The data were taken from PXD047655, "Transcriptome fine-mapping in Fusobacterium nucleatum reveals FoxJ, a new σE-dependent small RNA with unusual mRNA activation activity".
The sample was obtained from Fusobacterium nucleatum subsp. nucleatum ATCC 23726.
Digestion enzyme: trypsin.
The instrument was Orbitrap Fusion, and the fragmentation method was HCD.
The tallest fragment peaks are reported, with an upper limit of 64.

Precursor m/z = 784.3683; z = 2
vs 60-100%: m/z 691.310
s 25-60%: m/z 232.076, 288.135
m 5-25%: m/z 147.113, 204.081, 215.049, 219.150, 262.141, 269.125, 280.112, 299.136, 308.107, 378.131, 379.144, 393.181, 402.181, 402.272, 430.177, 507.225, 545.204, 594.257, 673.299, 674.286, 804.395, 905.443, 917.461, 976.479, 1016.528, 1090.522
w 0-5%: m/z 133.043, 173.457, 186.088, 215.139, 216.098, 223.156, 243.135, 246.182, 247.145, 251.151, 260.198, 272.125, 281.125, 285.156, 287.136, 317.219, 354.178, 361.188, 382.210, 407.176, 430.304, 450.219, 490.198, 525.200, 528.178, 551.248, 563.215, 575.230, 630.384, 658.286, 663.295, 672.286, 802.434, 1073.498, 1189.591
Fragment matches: {"147.113": "y1 +K", "262.141": "y2 +D", "393.181": "y3 +M", "507.225": "y4 +N", "594.257": "y5 +S", "691.310": "y6 +P", "804.395": "y7 +L", "905.443": "y8 +T", "976.479": "y9 +A", "1090.522": "y10 +N", "1189.591": "y11 +V", "232.076": "b2 +AC(cam)", "379.144": "b3 +F", "663.295": "b6 +VNA", "490.198": "y4-NH3", "673.299": "y6-H2O", "674.286": "y6-NH3", "1073.498": "y10-NH3", "575.230": "b5-NH3", "204.081": "a2", "186.088": "int(NA)", "215.139": "int(TL)", "219.150": "int(FV-CO)", "247.145": "int(FV)", "269.125": "int(NAT-H2O)", "280.112": "int(C(cam)F-CO)", "281.125": "int(PSN-H2O)", "285.156": "int(VNA)", "287.136": "int(NAT)", "299.136": "int(PSN)", "308.107": "int(C(cam)F)", "361.188": "int(FVN)", "407.176": "int(C(cam)FV)", "430.177": "int(PSNM)", "545.204": "int(PSNMD)", "133.043": "imm(C(cam))"}
Peptide: AC(cam)FVNATLPSNMDK, probability 0.99
Modified residues: carbamidomethylation on C2 | Elemental formula: C66H106N18O22S2 | Calculated monoisotopic mass: 1566.7170 Da | Share of listed intensity explained: 75% | Backbone bonds with an ion: 12 of 13 | Protein match: Peptidase T (pepT, D5RBK8) | Species: Fusobacterium nucleatum | Neutral mass: 1566.722 Da | Stretches of unproven order: A1-C2